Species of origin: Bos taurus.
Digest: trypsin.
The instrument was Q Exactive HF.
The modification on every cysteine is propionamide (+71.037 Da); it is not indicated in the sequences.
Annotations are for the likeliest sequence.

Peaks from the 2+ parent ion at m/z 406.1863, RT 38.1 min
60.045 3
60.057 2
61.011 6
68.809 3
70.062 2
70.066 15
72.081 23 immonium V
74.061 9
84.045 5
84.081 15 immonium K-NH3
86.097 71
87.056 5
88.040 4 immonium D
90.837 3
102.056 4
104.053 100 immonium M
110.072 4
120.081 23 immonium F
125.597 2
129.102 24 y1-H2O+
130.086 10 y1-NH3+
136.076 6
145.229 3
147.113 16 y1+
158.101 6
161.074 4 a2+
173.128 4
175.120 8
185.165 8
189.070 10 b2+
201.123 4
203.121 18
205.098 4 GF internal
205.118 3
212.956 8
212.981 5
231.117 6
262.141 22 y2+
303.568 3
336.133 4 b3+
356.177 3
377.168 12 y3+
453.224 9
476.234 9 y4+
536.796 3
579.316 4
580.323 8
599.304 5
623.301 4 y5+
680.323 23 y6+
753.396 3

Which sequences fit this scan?
MGFVDDK - 99%

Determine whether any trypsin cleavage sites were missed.
No.

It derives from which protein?
Dipeptidyl peptidase 4 (DPP4, P81425), residues 615 to 621.

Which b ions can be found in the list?
b2 and b3.